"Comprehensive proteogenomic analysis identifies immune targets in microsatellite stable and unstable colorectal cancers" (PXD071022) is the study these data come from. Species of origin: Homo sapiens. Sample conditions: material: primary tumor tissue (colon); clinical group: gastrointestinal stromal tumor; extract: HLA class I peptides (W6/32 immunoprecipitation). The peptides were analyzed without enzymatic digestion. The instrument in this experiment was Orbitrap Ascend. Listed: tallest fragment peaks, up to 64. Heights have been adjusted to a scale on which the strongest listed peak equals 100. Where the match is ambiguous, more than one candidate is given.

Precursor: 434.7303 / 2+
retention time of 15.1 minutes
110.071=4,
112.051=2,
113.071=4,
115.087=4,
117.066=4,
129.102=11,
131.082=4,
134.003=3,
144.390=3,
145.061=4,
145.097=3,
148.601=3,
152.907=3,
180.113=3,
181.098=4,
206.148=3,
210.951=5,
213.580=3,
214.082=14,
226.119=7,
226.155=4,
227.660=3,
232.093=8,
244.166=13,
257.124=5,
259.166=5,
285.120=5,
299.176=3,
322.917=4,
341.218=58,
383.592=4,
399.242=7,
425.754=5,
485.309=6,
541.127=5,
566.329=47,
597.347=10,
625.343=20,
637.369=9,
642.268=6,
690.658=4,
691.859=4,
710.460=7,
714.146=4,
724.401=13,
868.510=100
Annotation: 341.218: y3; 566.329: y5; 214.082: b3-H2O; 724.401: y7; 244.166: y2; 129.102: y1-H2O; 637.369: y6; 232.093: b3; 285.120: b4-H2O; 226.155: y2-H2O; 145.061: b2; 117.066: a2
Assignment: SGSAPQPPK (prob. 0.99)
Mods: none
Molecular formula: C37H61N11O13
Cleavages seen: 5 of 8
Protein match: Axonemal dynein light intermediate polypeptide 1 (DNALI1, O14645)
Location: 41-49
Organism: Homo sapiens
Measured neutral mass: 867.446 Da
Residues the ladder does not order: S1-G2, P5-Q6, P8-K9